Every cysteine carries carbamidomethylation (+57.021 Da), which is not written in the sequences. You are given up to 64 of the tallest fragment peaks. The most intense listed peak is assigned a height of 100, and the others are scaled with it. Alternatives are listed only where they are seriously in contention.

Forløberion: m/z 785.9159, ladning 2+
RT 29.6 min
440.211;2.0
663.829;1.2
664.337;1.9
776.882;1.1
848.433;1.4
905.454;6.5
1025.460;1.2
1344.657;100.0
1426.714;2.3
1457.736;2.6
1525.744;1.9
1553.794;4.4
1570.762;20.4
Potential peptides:
  LIPGDGIGAEVSESVK	fairly high, 90%
Mods: none; Molecular formula: C68H115N17O25; Matched intensity: 77%; Backbone bonds with an ion: 4 of 15; Protein match: Isocitrate dehydrogenase [NAD] subunit 1, mitochondrial (PDIGIT_LOCUS15233, A0A9W4UTF7); Residues: 52-67; Organism: Periconia digitata; Termini: one end was not made by the enzyme; Order taken from the database: P3-I7, A9-K16
Fragment matches:
y8	848.43
y9	905.45
y14	1344.66
y15	1457.74
y14-H2O 2+	663.83
int. PGDGI	440.21

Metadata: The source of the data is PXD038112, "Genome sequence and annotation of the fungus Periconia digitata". The origin of the sample is Periconia digitata. Sample details: strain: Y3 (CNCM I-4278); material: mycelium. The proteins were cleaved with trypsin. Acquisition instrument: timsTOF Pro.